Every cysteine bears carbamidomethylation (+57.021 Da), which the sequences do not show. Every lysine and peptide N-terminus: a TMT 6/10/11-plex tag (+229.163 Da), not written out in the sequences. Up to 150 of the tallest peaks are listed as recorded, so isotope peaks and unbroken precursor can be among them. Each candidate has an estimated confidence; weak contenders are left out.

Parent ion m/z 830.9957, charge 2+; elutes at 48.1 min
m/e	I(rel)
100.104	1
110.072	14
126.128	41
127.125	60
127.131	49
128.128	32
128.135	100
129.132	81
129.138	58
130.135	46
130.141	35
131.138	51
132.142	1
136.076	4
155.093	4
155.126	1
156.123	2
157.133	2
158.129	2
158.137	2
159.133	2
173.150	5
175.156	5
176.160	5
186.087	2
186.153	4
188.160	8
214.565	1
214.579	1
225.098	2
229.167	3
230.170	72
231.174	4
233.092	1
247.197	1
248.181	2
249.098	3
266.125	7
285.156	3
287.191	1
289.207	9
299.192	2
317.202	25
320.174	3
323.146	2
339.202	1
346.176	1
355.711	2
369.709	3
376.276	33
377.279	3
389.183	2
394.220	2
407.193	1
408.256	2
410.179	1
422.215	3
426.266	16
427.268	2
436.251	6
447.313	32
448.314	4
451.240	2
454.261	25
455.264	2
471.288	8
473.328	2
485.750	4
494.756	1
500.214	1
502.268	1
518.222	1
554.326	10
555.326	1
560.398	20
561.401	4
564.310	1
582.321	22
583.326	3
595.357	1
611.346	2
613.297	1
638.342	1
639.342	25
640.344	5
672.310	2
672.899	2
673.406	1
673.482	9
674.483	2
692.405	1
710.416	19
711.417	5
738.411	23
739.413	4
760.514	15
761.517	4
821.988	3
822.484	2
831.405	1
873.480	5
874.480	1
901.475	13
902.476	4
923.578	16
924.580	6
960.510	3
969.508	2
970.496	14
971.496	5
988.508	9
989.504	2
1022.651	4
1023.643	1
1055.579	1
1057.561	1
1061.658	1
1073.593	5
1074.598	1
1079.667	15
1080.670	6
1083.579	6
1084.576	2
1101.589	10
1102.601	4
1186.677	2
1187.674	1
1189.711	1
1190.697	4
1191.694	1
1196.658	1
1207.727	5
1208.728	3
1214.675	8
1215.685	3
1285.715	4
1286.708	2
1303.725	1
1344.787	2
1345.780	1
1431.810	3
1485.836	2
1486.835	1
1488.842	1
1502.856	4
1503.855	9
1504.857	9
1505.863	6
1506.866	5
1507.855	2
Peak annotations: 376.276: y1, 447.313: y2, 560.398: y3, 673.482: y4, 760.514: y5, 923.578: y6, 1022.651: y7, 1079.667: y8, 1207.727: y9, 1344.787: y10, 672.899: y10²⁺, 317.202: b1, 454.261: b2, 582.321: b3, 639.342: b4, 738.411: b5, 369.709: b5²⁺, 901.475: b6, 451.240: b6²⁺, 988.508: b7, 494.756: b7²⁺, 1101.589: b8, 1214.675: b9, 1285.715: b10, 1061.658: y8-H2O, 1189.711: y9-H2O, 1190.697: y9-NH3, 595.357: y9-H2O²⁺, 436.251: b2-H2O, 564.310: b3-H2O, 970.496: b7-H2O, 485.750: b7-H2O²⁺, 1083.579: b8-H2O, 1196.658: b9-H2O, 289.207: a1, 426.266: a2, 554.326: a3, 611.346: a4, 710.416: a5, 873.480: a6, 960.510: a7, 1073.593: a8, 1186.677: a9, 821.988: precursor-H2O²⁺, 186.087: int(QG), 266.125: int(HQ), 285.156: int(QGV), 323.146: int(HQG), 407.193: int(GVYS), 422.215: int(HQGV), 110.072: imm. H, 136.076: imm. Y, 230.170: tag ion, 126.128: tag reporter, 127.125: tag reporter, 127.131: tag reporter, 128.128: tag reporter, 128.135: tag reporter, 129.132: tag reporter, 129.138: tag reporter, 130.135: tag reporter, 130.141: tag reporter, 131.138: tag reporter, 132.142: tag reporter M+1, 231.174: tag ion M+1, 377.279: y1 M+1, 427.268: a2 M+1, 448.314: y2 M+1, 455.264: b2 M+1, 555.326: a3 M+1, 561.401: y3 M+1, 583.326: b3 M+1, 640.344: b4 M+1, 673.406: y10²⁺ M+1, 674.483: y4 M+1, 711.417: a5 M+1, 739.413: b5 M+1, 761.517: y5 M+1, 822.484: precursor-H2O²⁺ M+1, 874.480: a6 M+1, 902.476: b6 M+1, 924.580: y6 M+1, 971.496: b7-H2O M+1, 989.504: b7 M+1, 1074.598: a8 M+1, 1080.670: y8 M+1, 1084.576: b8-H2O M+1, 1102.601: b8 M+1, 1187.674: a9 M+1, 1191.694: y9-NH3 M+1, 1208.728: y9 M+1, 1215.685: b9 M+1, 1286.708: b10 M+1, 1345.780: y10 M+1
Putative IDs:
#1 SHQGVYSLLAK 99%
Share of listed intensity explained: 90%; Backbone bonds with an ion: 10 of 10; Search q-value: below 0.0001; Observed mass: 1659.977 Da

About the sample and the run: The specimen is from Mus musculus. Conditions of this sample: material: skeletal muscle. The sample was digested using trypsin. The instrument used was Q Exactive HF.